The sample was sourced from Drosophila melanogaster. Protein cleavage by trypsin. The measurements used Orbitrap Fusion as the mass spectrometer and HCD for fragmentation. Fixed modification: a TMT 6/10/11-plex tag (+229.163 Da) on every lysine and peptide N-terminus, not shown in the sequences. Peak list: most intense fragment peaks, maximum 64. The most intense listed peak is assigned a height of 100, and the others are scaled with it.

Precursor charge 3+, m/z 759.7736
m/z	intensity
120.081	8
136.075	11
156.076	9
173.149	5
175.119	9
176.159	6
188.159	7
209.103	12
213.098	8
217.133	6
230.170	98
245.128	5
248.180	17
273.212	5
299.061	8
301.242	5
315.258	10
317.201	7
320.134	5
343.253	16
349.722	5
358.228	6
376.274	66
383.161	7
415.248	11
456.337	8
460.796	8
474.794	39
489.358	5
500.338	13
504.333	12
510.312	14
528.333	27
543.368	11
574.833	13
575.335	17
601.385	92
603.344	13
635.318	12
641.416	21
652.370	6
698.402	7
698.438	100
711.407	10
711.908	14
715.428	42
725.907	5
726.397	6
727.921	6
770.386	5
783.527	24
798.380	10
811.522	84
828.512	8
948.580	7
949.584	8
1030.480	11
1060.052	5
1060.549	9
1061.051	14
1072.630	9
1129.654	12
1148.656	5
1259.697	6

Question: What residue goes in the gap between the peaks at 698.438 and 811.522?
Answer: That is a gap of 113.084, so it matches leucine or isoleucine (L/I) (residue mass 113.084).

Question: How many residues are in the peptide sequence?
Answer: 18 residues.

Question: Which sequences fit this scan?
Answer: GAGILGIHAEGPFINPQK - confident, 99%

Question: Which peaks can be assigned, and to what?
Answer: 120.081 immonium F; 209.103 internal-HA; 217.133 internal-PF-CO; 230.170 tag ion; 245.128 internal-PF; 358.228 b2; 376.274 y1; 415.248 b3; 474.794 b8²⁺; 500.338 a4; 504.333 y2; 510.312 b9²⁺; 528.333 b4; 574.833 b10²⁺; 575.335 b10²⁺ isotope; 601.385 y3; 603.344 b11²⁺; 641.416 b5; 698.402 y4-NH3; 698.438 b6; 715.428 y4; 783.527 a7; 811.522 b7; 828.512 y5; 948.580 b8; 949.584 b8 isotope; 1072.630 y7; 1129.654 y8; 1148.656 b10

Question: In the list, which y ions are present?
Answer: y1, y2, y3, y4, y5, y7 and y8.

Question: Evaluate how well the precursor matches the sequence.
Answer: Calculated m/z 759.7755 implies an error of -2.5 ppm.

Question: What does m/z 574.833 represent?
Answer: m/z 574.833 is labelled b10²⁺, which refers to the first 10 residues (GAGILGIHAE), charge 2+.